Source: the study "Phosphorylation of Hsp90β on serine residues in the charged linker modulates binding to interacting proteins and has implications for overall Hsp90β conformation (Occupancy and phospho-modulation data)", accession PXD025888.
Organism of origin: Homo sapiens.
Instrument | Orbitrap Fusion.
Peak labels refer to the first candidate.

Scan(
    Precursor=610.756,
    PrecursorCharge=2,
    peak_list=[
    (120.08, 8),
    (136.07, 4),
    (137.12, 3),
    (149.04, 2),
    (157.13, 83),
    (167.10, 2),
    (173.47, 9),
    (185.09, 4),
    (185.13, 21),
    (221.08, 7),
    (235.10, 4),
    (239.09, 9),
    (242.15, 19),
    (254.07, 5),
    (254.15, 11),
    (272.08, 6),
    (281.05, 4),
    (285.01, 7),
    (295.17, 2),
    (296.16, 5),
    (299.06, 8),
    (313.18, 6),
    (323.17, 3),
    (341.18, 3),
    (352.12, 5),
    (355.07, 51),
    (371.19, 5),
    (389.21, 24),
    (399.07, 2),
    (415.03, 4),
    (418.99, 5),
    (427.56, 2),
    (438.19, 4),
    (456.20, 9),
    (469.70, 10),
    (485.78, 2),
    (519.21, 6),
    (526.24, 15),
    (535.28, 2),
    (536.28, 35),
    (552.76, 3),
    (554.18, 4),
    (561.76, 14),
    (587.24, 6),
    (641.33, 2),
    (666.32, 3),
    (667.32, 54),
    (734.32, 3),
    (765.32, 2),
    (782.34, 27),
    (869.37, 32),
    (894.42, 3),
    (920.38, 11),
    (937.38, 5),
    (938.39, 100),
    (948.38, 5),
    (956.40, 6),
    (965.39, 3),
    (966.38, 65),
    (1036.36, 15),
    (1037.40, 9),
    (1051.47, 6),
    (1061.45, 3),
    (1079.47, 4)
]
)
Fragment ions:
242.15: y2 +GR(+10)
389.21: y3 +F
536.28: y4 +F
667.32: y5 +M
782.34: y6 +D
869.37: y7 +S
185.13: b2 +AI
352.12: b3 +S(ph)
554.18: b5 +SD
1036.36: b9
765.32: y6-NH3
469.70: y8-H3PO4++
1051.47: y9-H3PO4
526.24: y9-H3PO4++
254.15: b3-H3PO4
341.18: b4-H3PO4
456.20: b5-H3PO4
587.24: b6-H3PO4
938.39: b9-H3PO4
157.13: a2
561.76: precursor-H3PO4++
120.08: immonium F
Peptide: AIS(ph)SDMFFGR(+10)
Chance of being right: 99%
Modifications: phosphorylation on S3 and a heavy SILAC label on R10 | Calculated monoisotopic mass: 1219.4972 Da | Share of listed intensity explained: 63% | Bond coverage: 8 of 9 | Taxon: Homo sapiens | Measured neutral mass: 1219.497 Da | Order not shown by the fragments: A1-I2